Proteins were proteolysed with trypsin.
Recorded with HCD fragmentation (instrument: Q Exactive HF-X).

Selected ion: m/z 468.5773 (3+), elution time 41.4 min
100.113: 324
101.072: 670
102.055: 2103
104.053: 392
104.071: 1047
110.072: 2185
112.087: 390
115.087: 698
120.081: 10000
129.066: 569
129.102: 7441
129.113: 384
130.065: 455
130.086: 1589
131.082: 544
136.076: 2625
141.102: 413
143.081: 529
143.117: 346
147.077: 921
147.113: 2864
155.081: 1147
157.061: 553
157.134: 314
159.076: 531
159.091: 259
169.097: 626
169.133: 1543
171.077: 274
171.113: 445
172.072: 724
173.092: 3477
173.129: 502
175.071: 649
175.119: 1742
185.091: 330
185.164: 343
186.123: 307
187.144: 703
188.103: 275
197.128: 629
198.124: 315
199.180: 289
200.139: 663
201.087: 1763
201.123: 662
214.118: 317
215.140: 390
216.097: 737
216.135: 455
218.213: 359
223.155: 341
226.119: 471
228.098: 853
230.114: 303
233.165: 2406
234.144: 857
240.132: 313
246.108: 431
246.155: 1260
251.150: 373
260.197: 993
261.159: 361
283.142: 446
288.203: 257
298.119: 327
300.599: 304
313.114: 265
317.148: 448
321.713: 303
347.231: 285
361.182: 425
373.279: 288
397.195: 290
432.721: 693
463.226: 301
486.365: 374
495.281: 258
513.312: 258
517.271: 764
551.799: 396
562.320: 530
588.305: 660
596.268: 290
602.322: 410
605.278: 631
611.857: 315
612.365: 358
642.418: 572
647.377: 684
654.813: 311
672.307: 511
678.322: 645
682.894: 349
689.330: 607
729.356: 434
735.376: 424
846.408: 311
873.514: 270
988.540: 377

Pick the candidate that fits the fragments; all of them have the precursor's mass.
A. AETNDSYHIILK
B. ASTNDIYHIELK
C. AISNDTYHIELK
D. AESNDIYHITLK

AETNDSYHIILK, choice A. Matched b and y ions by option: 10 for A, 3 for B, 2 for C and 4 for D.

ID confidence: 0.99
Explained peaks:
* 102.055 = imm E
* 110.072 = imm H
* 129.102 = y1-H2O
* 130.086 = y1-NH3
* 136.076 = imm Y
* 147.113 = y1
* 173.092 = a2
* 187.144 = y3 2+
* 201.087 = b2
* 260.197 = y2
* 373.279 = y3
* 486.365 = y4
* 551.799 = y9 2+
* 602.322 = y10 2+
* 873.514 = y7
* 988.540 = y8